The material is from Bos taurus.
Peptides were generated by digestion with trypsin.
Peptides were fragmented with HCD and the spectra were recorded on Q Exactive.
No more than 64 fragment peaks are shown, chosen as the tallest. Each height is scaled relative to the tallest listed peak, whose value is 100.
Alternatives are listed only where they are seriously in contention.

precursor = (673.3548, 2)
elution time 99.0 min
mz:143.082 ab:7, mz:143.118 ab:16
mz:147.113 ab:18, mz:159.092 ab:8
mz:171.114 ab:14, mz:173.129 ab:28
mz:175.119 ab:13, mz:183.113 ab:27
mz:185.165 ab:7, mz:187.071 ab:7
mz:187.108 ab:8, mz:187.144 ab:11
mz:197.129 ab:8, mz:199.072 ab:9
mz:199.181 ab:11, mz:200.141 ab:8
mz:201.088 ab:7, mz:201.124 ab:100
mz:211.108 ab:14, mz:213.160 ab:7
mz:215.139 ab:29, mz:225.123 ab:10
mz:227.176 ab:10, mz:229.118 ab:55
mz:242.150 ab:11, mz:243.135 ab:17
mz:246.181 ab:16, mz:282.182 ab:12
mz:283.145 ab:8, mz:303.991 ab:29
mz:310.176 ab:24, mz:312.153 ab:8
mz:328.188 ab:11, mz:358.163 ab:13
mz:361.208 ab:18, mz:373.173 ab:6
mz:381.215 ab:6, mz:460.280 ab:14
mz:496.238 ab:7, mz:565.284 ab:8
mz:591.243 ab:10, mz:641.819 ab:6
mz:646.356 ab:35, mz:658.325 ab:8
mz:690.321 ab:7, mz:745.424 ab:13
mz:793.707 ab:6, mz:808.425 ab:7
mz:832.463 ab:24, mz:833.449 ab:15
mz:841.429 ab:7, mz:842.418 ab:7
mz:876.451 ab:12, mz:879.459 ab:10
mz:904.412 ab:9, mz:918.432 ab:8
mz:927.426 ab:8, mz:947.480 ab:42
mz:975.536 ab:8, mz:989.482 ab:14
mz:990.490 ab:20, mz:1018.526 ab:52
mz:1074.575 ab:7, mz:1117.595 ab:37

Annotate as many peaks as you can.
a2 = 201.12 | b2 = 229.12 | y9 = 1018.53 | y8 = 947.48 | y10 = 1117.60 | y5 = 646.36 | y7 = 832.46 | b3-18 = 310.18 | y3 = 361.21 | y1 = 147.11 | internal VA-28 = 143.12 | y2 = 246.18 | b2-18 = 211.11 | y4 = 460.28 | internal VA = 171.11 | y6 = 745.42 | b3 = 328.19 | internal SV = 187.11 | immonium W = 159.09 | internal AD = 187.07 | b5-18 = 496.24 | internal VADS = 373.17 | b4-18 = 381.22

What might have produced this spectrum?
- EVVADSVWVDVK | 0.99

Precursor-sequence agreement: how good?
Compared with the calculated m/z (673.3535), the error amounts to +1.9 ppm.

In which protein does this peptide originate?
Complement C3 (C3, Q2UVX4), residues 543 to 554.